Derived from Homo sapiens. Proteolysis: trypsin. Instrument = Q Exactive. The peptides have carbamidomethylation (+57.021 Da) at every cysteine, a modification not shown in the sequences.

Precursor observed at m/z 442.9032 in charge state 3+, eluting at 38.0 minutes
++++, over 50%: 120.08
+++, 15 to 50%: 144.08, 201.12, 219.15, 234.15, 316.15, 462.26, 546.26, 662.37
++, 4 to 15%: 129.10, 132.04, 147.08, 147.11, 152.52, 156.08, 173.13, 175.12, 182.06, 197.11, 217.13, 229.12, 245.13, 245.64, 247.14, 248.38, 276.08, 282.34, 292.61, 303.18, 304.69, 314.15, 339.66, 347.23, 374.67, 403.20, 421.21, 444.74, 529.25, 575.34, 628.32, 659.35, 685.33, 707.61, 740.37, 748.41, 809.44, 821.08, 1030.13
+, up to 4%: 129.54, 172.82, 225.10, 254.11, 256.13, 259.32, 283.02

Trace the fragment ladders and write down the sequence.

Given a precursor m/z of 442.9032 and a charge of 3+, the neutral mass equals 1325.688 Da.

y ladder, starting at 19.018 for water plus a proton, read from the C-terminus:
y1 147.11: +128.09 = K
y2 234.15: +87.04 = S
y3 347.23: +113.08 = L/I
y4 462.26: +115.03 = D
y5 575.34: +113.08 = L/I
y6 662.37: +87.03 = S
y7 809.44: +147.07 = F
Remaining mass between the last y ion and MH+: 517.26 = an open gap

The b series is read from the N-terminus and starts from a proton (1.007):
b2 247.14: +246.13 = possibly F + V (order not shown)
b4 421.21: +174.07 = a gap consistent with S + S

The complement of y 809.44 lies 97.05 from b 421.21: P

Putting the steps together: [246.13][174.07]PFSLDLSK. This is not a full sequence. Any L could be I.

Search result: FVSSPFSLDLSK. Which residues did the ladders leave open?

The gap of 246.13 is FV, calculated 246.137.
The gap of 174.07 is SS, calculated 174.064.
The peptide's calculated mass is 1325.687 Da.

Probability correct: 99%
Marked peaks: 120.08 (immonium F); 129.10 (y1-H2O); 147.11 (y1); 173.13 (internal SL-CO); 201.12 (internal SL); 217.13 (internal PF-CO); 219.15 (a2); 229.12 (internal LD); 234.15 (y2); 245.13 (internal PF); 247.14 (b2); 316.15 (internal SLD); 347.23 (y3); 403.20 (b4-H2O); 421.21 (b4); 444.74 (y8-H2O²⁺); 462.26 (y4); 575.34 (y5); 662.37 (y6); 809.44 (y7)